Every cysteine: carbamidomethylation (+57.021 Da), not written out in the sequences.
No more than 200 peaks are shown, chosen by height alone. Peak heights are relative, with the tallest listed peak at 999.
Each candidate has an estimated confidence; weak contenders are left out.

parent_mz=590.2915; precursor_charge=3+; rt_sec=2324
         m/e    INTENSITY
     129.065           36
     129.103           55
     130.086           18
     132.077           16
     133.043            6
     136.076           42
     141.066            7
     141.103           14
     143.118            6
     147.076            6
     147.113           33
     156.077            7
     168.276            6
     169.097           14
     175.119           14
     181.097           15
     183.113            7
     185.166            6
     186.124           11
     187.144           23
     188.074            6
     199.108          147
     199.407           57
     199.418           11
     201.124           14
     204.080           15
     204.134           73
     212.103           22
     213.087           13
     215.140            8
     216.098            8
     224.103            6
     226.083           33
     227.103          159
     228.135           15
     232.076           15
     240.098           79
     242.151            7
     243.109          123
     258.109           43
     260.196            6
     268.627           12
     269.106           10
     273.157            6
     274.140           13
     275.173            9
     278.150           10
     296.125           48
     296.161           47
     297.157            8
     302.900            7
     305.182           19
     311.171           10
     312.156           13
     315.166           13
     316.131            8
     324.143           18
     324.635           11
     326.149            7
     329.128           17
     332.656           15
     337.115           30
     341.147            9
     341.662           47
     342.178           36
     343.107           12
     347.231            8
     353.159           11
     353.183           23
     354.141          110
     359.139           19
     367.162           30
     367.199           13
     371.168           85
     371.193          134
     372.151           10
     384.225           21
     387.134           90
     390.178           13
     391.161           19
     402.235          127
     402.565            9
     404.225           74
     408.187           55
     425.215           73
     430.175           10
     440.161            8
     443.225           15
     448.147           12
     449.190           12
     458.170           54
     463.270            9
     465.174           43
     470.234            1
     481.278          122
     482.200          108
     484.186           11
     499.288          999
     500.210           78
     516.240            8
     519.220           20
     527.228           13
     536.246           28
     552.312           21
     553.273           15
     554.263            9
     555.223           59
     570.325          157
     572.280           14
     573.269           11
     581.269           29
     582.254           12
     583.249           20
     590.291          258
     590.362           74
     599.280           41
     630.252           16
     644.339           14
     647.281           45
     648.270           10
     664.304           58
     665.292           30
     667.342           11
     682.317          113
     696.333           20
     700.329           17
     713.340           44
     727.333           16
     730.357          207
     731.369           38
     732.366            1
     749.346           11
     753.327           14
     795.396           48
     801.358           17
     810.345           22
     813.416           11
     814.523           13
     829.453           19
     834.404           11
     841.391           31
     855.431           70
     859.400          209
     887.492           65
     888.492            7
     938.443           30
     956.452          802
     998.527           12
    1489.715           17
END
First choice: EQNQVTIPECAPPTGK, probability 0.99
Precursor mass error: +3.7 ppm; Bond coverage: 14 of 15; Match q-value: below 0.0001; Source protein: NADPH-dependent glutamate synthase (sudA, A0A0B7GTF1); Residues: 163-178; Neutral mass: 1767.853 Da; Order not fixed by the main ion series: E1-Q2
Ions assigned:
147.113: y1
204.134: y2
305.182: y3
402.235: y4
499.288: y5
570.325: y6
730.357: y7
859.400: y8
956.452: y9
258.109: b2
372.151: b3
500.210: b4
599.280: b5
700.329: b6
813.416: b7
129.103: y1-H2O
130.086: y1-NH3
186.124: y2-H2O
384.225: y4-H2O
481.278: y5-H2O
552.312: y6-H2O
841.391: y8-H2O
938.443: y9-H2O
240.098: b2-H2O
354.141: b3-H2O
482.200: b4-H2O
581.269: b5-H2O
582.254: b5-NH3
682.317: b6-H2O
795.396: b7-H2O
590.291: precursor(3+)
141.103: internal-AP-CO
169.097: internal-AP
181.097: internal-PT-H2O
183.113: internal-VT-H2O
187.144: internal-TI-CO
199.108: internal-PT
201.124: internal-VT
204.080: internal-CA-CO
215.140: internal-TI
227.103: internal-PE
228.135: internal-QV
232.076: internal-CA
243.109: internal-QN
278.150: internal-PPT-H2O
296.161: internal-PPT
329.128: internal-CAP
342.178: internal-NQV
353.183: internal-PPTG
367.199: internal-APPT
371.168: internal-QNQ
387.134: internal-PEC
443.225: internal-NQVT
458.170: internal-PECA
470.234: internal-QNQV
555.223: internal-PECAP
133.043: C(cam) immonium

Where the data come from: Recorded for this sample: organism: Treponema phagedenis; material: cell pellet. Proteolytic enzyme: trypsin. What were the spectra measured on? Q Exactive.